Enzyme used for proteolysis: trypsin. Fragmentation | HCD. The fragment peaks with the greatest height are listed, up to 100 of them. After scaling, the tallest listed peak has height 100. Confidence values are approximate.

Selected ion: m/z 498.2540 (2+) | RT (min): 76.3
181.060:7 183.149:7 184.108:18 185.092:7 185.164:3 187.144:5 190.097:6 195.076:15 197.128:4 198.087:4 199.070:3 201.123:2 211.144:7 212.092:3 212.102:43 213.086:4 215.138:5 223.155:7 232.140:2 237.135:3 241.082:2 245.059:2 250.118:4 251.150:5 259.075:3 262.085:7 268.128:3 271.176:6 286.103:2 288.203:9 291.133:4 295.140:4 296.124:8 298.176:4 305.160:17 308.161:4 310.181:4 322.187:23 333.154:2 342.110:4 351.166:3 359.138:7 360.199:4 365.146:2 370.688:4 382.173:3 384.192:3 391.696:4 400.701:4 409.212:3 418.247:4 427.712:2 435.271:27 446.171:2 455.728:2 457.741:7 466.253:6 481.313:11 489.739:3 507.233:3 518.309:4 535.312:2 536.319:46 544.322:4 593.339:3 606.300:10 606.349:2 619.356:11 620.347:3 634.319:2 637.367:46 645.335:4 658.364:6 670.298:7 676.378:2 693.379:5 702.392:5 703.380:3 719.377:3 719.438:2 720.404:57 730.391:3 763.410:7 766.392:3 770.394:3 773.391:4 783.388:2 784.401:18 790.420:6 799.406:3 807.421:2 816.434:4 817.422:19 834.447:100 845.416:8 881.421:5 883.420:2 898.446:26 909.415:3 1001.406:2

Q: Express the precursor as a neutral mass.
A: Result 994.493 Da; calc: (m/z − 1.00728) × 2.

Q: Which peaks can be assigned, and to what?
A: 322.187 -> y_2 +FR; 435.271 -> y_3 +I; 536.319 -> y_4 +T; 637.367 -> y_5 +T; 784.401 -> y_6 +M(ox); 898.446 -> y_7 +N; 212.102 -> b_2 +PN; 359.138 -> b_3 +M(ox); 305.160 -> y_2-NH3; 418.247 -> y_3-NH3; 518.309 -> y_4-H2O; 619.356 -> y_5-H2O; 310.181 -> y_5-H2O++; 720.404 -> y_6-CH4SO; 766.392 -> y_6-H2O; 384.192 -> y_6-NH3++; 834.447 -> y_7-CH4SO; 881.421 -> y_7-NH3; 195.076 -> b_2-NH3; 295.140 -> b_3-CH4SO; 342.110 -> b_3-NH3; 184.108 -> a_2; 466.253 -> precursor-CH4SO++; 489.739 -> precursor-NH3++

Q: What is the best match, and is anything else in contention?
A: PNM(ox)TTIFR (prob. 99%)

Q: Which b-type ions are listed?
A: b2 and b3.

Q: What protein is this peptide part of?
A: Purine nucleoside phosphorylase (deoD, Q8KBH2), residues 260 to 267.

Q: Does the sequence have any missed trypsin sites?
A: There are none.